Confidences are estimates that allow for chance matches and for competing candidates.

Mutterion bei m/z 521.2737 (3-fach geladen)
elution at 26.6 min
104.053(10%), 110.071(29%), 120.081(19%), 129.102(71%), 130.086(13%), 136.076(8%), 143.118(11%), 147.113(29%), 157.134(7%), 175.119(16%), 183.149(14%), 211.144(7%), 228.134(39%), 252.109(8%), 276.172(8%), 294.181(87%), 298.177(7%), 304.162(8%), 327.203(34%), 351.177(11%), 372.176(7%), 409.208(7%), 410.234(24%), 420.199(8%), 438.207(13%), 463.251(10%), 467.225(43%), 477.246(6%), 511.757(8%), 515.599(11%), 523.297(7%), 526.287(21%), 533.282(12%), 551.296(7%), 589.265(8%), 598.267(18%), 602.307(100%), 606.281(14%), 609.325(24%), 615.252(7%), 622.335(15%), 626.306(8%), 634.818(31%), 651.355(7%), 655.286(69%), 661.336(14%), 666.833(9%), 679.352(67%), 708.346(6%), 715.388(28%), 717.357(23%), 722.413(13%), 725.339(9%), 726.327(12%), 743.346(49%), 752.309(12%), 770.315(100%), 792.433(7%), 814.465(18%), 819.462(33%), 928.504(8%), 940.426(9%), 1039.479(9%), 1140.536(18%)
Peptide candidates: {"KTNFDHPLSIDFK": "firm, 99%"}
PTMs: none
Monoisotopic mass: 1560.7936 Da
Error: +3.6 ppm
Intensity explained: 42%
Cleavages seen: 8 of 12
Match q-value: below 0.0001
Protein: Uridine kinase (Celly_0243, F0RH40)
Location: 52-64
Organism: Cellulophaga lytica
Order not shown by the fragments: N3-H6, S9-I10
Fragment ions:
294.181  y2
129.102  y1-H2O
743.346  b6
819.462  y7
634.818  b11^2
110.071  imm. H
147.113  y1
609.325  y5
410.234  y7^2
717.357  y12^2
526.287  internal PLSID
120.081  imm. F
722.413  y6
130.086  y1-NH3
726.327  b6-NH3
515.599  p-NH3^3
666.833  y11^2
725.339  b6-H2O
626.306  b11-NH3^2
276.172  y2-H2O
511.757  b9-H2O^2
589.265  b5-NH3
409.208  y3
372.176  b6^2
298.177  internal PLS
477.246  b8^2
708.346  b12^2
Probably co-isolated: GGHVSIAGIDGMYER, 3+, precursor 521.25. Ions: y1 175.119, b3 252.109, y2 304.162, b4 351.177, b5 438.207, y3 467.225, b6 551.296, y4 598.267, b7 622.335, y5 655.286, b8 679.352, y6 770.315, b9 792.433, y8 940.426

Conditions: Organisms in this study: Cellulophaga lytica and Pseudosulfitobacter pseudonitzschiae. Cells harvested from RMAR agar plates, lysed in SDS/DTT buffer by sonication, digested using protein aggregation capture on microparticles; nano-LC (nLC1000) Orbitrap Exploris 480 data-dependent MS/MS, label-free quantification with MaxQuant. Experimental condition: material: cells from agar colonies; medium: RMAR agar (1.2% agar). The protein sample was treated with trypsin for digestion. Instrument used: Orbitrap Exploris 480. Fragmentation used: HCD.